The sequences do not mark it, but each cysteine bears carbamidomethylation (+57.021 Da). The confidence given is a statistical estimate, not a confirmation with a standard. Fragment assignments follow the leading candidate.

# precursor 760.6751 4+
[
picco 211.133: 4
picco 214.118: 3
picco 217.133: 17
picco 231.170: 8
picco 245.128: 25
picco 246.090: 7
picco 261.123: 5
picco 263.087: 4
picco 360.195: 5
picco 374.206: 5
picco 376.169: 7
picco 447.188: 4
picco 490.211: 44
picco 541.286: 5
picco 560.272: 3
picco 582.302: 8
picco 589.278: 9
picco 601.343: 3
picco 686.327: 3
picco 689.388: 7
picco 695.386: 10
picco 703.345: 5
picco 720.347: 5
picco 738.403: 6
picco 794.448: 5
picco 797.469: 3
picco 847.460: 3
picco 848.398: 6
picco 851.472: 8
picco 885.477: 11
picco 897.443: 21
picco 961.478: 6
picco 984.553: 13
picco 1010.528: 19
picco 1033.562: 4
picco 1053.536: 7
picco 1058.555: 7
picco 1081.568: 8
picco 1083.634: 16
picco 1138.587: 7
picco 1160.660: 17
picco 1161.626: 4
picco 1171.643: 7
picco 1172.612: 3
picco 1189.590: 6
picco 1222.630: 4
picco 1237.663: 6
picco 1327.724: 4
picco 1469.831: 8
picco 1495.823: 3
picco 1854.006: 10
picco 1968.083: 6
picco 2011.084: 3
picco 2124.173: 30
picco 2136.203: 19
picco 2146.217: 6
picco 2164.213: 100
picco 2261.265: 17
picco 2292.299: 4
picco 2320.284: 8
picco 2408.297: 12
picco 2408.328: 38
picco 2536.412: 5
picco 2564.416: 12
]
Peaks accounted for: 231.170 y2+; 601.343 b6+; 703.345 y6-NH3+; 738.403 b7+; 851.472 b8+; 1053.536 b10+; 1160.660 b22++; 1237.663 b12+; 2011.084 b19+; 2124.173 b20+; 2292.299 a22+; 2320.284 b22+; 2564.416 b24+
Interpretation: GVPLYAHISDLAGTKKPYVLPVPFMNVL
Est. probability: 0.90
Mods: none | Molecular formula: C145H227N33O36S | Mass error: +1.5 ppm | Cleavages seen: 10 of 27 | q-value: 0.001 | Protein match: Enolase (SMACR_00379, A0A8S8ZQ61) | Residues: 127-154 | Protein's organism: Sordaria macrospora | Observed mass: 3038.671 Da | Order not fixed by the main ion series: G1-A6, S9-D10, L11-A12, G13-V19, P21-V22, P23-F24, M25-N26, V27-L28

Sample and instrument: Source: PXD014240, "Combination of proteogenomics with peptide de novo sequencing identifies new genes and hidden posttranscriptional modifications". Sample source (organism): Sordaria macrospora. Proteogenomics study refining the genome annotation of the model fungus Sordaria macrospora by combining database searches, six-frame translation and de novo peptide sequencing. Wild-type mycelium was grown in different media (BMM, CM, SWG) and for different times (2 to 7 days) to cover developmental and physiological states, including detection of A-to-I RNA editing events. Sample conditions: strain: R19027 (wild type); genotype: wild type; genome: PRJNA391581; material: mycelium; time: 7 days; medium: BMM liquid medium; method: trypsin digestion, pH 8. The peptides come from proteins digested with trypsin.